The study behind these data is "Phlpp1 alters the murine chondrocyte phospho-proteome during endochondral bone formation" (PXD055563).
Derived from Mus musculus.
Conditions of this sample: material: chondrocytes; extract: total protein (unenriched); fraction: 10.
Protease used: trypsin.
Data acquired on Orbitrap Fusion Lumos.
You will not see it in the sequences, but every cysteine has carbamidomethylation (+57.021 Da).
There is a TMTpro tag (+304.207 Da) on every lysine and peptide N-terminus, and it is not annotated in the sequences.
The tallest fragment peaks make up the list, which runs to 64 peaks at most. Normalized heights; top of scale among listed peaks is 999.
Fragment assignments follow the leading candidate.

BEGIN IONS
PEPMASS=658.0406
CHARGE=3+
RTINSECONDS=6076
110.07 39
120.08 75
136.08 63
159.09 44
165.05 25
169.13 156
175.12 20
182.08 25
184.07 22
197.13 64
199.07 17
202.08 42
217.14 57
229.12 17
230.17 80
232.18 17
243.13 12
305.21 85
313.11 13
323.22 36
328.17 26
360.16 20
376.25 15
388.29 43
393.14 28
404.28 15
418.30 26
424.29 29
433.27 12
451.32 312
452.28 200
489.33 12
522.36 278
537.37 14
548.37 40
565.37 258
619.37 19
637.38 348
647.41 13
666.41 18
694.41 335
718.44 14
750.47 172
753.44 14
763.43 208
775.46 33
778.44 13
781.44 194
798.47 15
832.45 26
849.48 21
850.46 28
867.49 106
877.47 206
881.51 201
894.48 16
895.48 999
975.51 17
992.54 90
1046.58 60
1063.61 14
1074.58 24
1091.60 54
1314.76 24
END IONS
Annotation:
y1 451.32
y2 522.36
y3 637.38
y4 750.47
y5 881.51
b1 452.28
b2 565.37
b3 694.41
b4 781.44
b5 895.48
b6 992.54
b7 1091.60
y3-H2O 619.37
b4-H2O 763.43
b5-H2O 877.47
b6-NH3 975.51
b7-NH3 1074.58
a1 424.29
a2 537.37
a3 666.41
a4 753.44
a5 867.49
a7 1063.61
int(PV-CO) 169.13
int(SN-H2O) 184.07
int(PV) 197.13
int(SN) 202.08
int(ID) 229.12
int(LE) 243.13
int(PVM) 328.17
int(MID) 360.16
Imm-F 120.08
whole tag 305.21
ID: FLESNPVMIDAK
Probability correct: 99%
Modifications: only the fixed ones | Chemical formula: C77[13C]14H148N16[15N]4O25S | Calculated mass: 1971.0996 Da | Error: +0.2 ppm | From protein: DNA (cytosine-5)-methyltransferase 3A (Dnmt3a, O88508) | Position in protein: 768-779 | Taxon: Mus musculus